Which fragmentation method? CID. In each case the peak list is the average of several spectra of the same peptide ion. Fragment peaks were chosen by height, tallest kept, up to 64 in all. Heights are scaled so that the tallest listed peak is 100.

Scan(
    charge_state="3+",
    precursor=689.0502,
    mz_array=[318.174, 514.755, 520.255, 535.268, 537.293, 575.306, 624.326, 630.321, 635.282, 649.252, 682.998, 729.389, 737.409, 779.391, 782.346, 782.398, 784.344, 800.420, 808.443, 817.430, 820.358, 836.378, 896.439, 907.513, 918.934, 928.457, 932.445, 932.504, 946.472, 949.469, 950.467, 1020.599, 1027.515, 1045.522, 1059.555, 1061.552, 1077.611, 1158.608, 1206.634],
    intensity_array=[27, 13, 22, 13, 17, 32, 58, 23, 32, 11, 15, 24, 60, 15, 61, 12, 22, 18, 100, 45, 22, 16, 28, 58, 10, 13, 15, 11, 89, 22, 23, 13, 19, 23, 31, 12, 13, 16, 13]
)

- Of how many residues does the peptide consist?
  Residues: 20.

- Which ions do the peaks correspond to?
  537.293 [y4] | 624.326 [y5 +S] | 737.409 [y6 +L] | 808.443 [y7 +A] | 907.513 [y8 +V] | 1020.599 [y9 +I] | 1077.611 [y10 +G] | 630.321 [b6] | 729.389 [b7 +V] | 800.420 [b8 +A] | 1045.522 [b11 +STG] | 1158.608 [b12 +I] | 1027.515 [b11-H2O]

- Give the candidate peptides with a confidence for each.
  MVGTLQVASTGIVALSYVQK
P(correct): 99%

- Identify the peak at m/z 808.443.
  m/z 808.443 is y7: the last 7 residues (ALSYVQK), charge 1+.

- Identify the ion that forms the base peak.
  You are looking at y7 at m/z 808.443, which corresponds to the last 7 residues (ALSYVQK), charge 1+.

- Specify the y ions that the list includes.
  y4, y5, y6, y7, y8, y9 and y10.